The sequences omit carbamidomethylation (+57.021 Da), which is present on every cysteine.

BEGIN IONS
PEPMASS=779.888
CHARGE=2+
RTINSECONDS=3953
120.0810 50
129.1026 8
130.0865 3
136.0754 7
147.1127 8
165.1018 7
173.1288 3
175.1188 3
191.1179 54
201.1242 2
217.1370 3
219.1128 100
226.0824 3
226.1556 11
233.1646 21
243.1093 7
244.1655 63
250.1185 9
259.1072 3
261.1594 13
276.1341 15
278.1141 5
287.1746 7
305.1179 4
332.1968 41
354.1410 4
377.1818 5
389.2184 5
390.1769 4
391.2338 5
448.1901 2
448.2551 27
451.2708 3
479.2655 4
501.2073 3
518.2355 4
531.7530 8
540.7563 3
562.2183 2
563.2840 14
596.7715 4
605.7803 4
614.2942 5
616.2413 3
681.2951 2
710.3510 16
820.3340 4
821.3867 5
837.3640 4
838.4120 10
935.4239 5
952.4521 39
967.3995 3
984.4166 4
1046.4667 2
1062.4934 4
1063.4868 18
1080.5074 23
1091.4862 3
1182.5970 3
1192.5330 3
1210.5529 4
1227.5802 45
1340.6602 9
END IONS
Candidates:
- AFIFQNQFDGFPK	99%
Monoisotopic mass: 1557.7616 Da | Taxon: Psylliodes chrysocephalus | Observed mass: 1557.761 Da
Fragment ions: 120.0810 = immonium F; 129.1026 = y1-H2O+; 130.0865 = y1-NH3+; 147.1127 = y1+; 191.1179 = a2+; 219.1128 = b2+; 226.1556 = y2-H2O+; 233.1646 = FI-CO internal; 243.1093 = QN internal; 244.1655 = y2+; 261.1594 = FI internal; 276.1341 = FQ internal; 332.1968 = b3+; 389.2184 = IFQ internal; 390.1769 = FQN internal; 391.2338 = y3+; 448.2551 = y4+; 451.2708 = a4+; 479.2655 = b4+; 518.2355 = FQNQ internal; 531.7530 = y9-H2O++; 540.7563 = y9++; 563.2840 = y5+; 605.7803 = y10-NH3++; 614.2942 = y10++; 710.3510 = y6+; 821.3867 = y7-NH3+; 838.4120 = y7+; 935.4239 = y8-NH3+; 952.4521 = y8+; 1062.4934 = y9-H2O+; 1063.4868 = y9-NH3+; 1080.5074 = y9+; 1210.5529 = y10-NH3+; 1227.5802 = y10+; 1340.6602 = y11+

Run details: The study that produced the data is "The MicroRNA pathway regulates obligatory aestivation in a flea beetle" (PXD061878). Derived from Psylliodes chrysocephalus. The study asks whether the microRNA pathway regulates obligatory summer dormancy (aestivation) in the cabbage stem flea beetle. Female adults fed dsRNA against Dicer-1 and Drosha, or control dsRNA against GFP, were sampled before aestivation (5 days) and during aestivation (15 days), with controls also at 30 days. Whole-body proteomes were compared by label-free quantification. Conditions of this sample: material: whole body, adult females (pool of 4). Protein cleavage by trypsin. Instrument used: Q Exactive. Fragmentation used: HCD.